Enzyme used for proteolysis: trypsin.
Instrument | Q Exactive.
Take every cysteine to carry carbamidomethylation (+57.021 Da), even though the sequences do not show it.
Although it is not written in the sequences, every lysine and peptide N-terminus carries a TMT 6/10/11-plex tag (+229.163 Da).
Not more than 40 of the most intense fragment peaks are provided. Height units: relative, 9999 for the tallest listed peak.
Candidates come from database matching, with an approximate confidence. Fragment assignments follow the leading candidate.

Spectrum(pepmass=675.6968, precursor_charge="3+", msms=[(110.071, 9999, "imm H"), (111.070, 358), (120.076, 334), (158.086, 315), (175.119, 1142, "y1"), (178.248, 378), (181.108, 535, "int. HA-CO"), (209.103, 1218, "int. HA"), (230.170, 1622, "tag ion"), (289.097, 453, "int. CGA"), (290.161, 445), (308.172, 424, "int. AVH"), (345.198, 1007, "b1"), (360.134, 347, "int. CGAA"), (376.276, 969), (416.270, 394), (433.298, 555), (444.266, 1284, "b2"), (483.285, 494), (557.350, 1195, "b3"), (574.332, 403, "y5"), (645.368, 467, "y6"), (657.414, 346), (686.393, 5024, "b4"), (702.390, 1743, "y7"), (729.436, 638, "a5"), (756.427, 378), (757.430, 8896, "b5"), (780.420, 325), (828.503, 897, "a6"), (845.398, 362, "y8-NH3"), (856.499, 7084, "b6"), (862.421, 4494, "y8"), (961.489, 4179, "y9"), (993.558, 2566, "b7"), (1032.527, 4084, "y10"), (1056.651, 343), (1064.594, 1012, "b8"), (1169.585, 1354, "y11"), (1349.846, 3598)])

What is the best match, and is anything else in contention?
DVLEAVHAVCGAASQLR (confidence 99%)